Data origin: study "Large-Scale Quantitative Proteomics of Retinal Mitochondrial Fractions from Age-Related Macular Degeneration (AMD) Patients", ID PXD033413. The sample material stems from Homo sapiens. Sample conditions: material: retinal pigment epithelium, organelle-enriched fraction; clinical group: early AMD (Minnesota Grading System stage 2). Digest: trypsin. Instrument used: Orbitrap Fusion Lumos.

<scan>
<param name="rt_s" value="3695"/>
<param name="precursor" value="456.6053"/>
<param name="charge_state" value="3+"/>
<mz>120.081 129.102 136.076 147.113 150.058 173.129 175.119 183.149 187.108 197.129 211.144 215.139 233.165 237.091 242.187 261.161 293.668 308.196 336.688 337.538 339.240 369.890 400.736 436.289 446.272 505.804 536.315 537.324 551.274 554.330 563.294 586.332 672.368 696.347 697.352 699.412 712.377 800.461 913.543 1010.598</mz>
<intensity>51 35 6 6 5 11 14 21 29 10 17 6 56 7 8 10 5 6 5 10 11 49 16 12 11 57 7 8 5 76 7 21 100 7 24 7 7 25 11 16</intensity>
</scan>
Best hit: LFPPLKPETVAR
Conf.: 99%
Other contenders: none
Mods: none
Monoisotopic mass: 1366.7973 Da
Matched intensity: 73%
Source protein: Short-chain dehydrogenase/reductase 3 (DHRS3, O75911)
Neutral mass: 1366.794 Da
Specificity: one end was not made by the enzyme
Order not fixed by the main ion series: L1-F2, P7-E8, T9-A11
Interpreted peaks:
175.119	y1
446.272	y4
672.368	y6
336.688	y6^2
800.461	y7
400.736	y7^2
913.543	y8
1010.598	y9
505.804	y9^2
337.538	y9^3
554.330	y10^2
369.890	y10^3
261.161	b2
233.165	a2
183.149	internal PL-CO
211.144	internal PL
242.187	internal LK
308.196	internal PPL
339.240	internal PLK
436.289	internal PPLK
120.081	imm F